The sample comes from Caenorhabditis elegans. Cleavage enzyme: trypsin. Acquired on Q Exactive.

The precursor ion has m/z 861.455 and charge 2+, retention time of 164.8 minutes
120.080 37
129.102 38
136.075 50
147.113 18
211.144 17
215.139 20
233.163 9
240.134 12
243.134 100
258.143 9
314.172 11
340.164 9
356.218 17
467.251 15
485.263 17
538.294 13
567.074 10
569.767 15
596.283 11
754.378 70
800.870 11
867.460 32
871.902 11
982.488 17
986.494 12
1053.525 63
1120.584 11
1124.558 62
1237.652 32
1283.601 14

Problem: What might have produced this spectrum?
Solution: ELLELAADLPAFYEK (confidence 99%)

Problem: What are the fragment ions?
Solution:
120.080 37 imm F
129.102 38 y1-H2O
136.075 50 imm Y
147.113 18 y1
211.144 17 internal LP
215.139 20 a2
233.163 9 ?
240.134 12 ?
243.134 100 b2
258.143 9 y2-H2O
314.172 11 internal ELA
340.164 9 ?
356.218 17 b3
467.251 15 b4-H2O
485.263 17 b4
538.294 13 ?
567.074 10 ?
569.767 15 ?
596.283 11 ?
754.378 70 y6
800.870 11 ?
867.460 32 y7
871.902 11 ?
982.488 17 y8
986.494 12 ?
1053.525 63 y9
1120.584 11 ?
1124.558 62 y10
1237.652 32 y11
1283.601 14 ?

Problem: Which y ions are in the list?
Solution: y1, y6, y7, y8, y9, y10 and y11.

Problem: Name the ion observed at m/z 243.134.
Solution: Peak at m/z 243.134, assigned b2: the first 2 residues (EL), charge 1+.